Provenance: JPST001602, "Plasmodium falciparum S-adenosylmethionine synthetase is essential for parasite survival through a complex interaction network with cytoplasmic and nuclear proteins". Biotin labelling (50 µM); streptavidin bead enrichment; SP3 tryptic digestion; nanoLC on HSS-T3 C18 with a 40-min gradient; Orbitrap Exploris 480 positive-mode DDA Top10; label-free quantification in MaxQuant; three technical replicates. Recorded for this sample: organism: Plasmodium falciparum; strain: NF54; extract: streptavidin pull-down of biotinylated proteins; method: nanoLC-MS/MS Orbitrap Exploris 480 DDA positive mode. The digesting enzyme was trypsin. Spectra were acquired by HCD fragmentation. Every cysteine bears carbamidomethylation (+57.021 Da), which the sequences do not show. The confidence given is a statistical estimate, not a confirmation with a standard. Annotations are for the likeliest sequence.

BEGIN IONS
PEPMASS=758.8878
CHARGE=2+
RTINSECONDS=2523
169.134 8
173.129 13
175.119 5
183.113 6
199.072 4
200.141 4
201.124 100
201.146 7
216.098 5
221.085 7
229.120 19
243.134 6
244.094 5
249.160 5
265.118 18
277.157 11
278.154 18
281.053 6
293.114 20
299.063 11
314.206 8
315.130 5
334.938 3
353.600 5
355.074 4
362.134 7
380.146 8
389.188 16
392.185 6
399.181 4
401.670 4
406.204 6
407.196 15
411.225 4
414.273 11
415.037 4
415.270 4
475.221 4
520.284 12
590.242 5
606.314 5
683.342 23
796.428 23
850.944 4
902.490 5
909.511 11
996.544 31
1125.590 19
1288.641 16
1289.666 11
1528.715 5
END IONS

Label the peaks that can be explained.
278.154 y2 +MK
407.196 y3 +E
520.284 y4 +L
683.342 y5 +Y
796.428 y6 +L
909.511 y7 +L
996.544 y8 +S
1125.590 y9 +E
1288.641 y10 +Y
229.120 b2 +DI
392.185 b3 +Y
389.188 y3-H2O
590.242 b5-H2O
201.124 a2
243.134 internal LE
249.160 internal IY-CO
265.118 internal YE-CO
277.157 internal IY
293.114 internal YE
314.206 internal SLL
362.134 internal YES-H2O
380.146 internal YES

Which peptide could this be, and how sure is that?
1) DIYESLLYLEMK | 0.99

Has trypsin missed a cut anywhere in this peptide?
Zero missed sites.